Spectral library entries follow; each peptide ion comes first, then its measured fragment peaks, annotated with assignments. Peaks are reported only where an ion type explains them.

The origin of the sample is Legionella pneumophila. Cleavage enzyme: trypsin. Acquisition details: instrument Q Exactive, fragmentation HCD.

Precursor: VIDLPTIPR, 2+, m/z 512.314
171.11/2 = PT-CO internal, 175.12/2 = y1, 181.10/1 = PT-H2O internal, 185.16/75 = a2, 197.13/1 = TI-H2O internal, 199.11/1 = PT internal,
201.12/5 = ID-CO internal, 213.16/27 = b2, 215.14/1 = TI internal, 229.12/6 = ID internal, 255.14/8 = y2-NH3, 272.17/9 = y2,
292.18/5 = y5^2, 294.18/2 = LPT-H2O internal, 312.19/2 = LPT internal, 328.19/63 = b3, 342.20/3 = IDL internal, 348.72/1 = y6^2,
385.25/2 = y3, 486.30/5 = y4, 565.35/3 = y5-H2O, 566.33/2 = y5-NH3, 583.36/100 = y5, 678.43/1 = y6-H2O,
696.44/32 = y6, 793.46/2 = y7-H2O, 811.47/78 = y7, 924.55/5 = y8
Certainty: 0.99

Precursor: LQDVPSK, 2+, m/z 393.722
101.07/2 = imm Q, 129.10/12 = y1-H2O, 130.09/5 = y1-NH3, 147.11/12 = y1, 157.10/2 = PS-CO internal, 185.09/6 = PS internal,
197.13/2 = VP internal, 214.15/2 = a2, 216.13/3 = y2-H2O, 225.12/14 = b2-NH3, 234.14/9 = y2, 242.15/18 = b2,
244.09/4 = QD internal, 312.16/1 = DVP internal, 313.19/8 = y3-H2O, 328.17/6 = y6-H2O^2, 331.20/100 = y3, 337.18/2 = y6^2,
343.16/3 = QDV internal, 357.18/8 = b3, 385.21/2 = p-NH3^2, 412.26/2 = y4-H2O, 430.27/22 = y4, 527.28/2 = y5-H2O,
528.27/2 = y5-NH3, 545.29/49 = y5, 655.34/6 = y6-H2O, 656.32/38 = y6-NH3, 673.35/24 = y6
Certainty: 0.99